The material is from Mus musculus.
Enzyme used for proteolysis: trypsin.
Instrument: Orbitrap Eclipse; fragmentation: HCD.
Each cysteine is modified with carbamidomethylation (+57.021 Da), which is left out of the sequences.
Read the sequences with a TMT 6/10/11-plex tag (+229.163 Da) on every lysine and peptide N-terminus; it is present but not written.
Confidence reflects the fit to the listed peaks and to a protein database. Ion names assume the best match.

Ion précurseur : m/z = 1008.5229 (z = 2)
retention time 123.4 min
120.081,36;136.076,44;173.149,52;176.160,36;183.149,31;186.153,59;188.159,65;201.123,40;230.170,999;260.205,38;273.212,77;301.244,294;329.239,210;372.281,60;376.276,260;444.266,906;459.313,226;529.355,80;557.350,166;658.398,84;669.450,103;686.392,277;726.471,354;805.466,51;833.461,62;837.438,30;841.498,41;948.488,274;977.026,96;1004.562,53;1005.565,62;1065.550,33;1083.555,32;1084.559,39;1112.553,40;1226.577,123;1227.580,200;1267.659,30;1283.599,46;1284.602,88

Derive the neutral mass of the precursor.
Taking the proton mass 1.00728 off the m/z and then multiplying by 2 gives 2015.031 Da.

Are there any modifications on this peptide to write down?
Yes. To be listed: oxidation on M12.

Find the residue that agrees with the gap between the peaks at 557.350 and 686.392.
Taking the difference yields 129.042, in agreement with glutamate (E), residue mass 129.043.

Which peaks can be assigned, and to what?
y1 +K 376.276
b1 +V 329.239
b2 +D 444.266
b3 +I 557.350
b4 +E 686.392
b5 +F 833.461
b6 +D 948.488
b8 +YD 1226.577
b9 +G 1283.599
y2-CH4SO 459.313
y4-CH4SO 669.450
y5-CH4SO 726.471
y6-CH4SO 841.498
y7-CH4SO 1004.562
a1 301.244
a3 529.355
a4 658.398
a5 805.466
immonium F 120.081
immonium Y 136.076
cleaved tag 230.170
y7-CH4SO isotope 1005.565

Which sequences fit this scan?
1) VDIEFDYDGPLM[Oxidation]K 99%

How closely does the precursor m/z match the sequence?
The computed m/z is 1008.5236; the error is therefore -0.7 ppm.

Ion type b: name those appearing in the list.
b1, b2, b3, b4, b5, b6, b8 and b9.

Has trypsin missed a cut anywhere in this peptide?
No missed cleavages.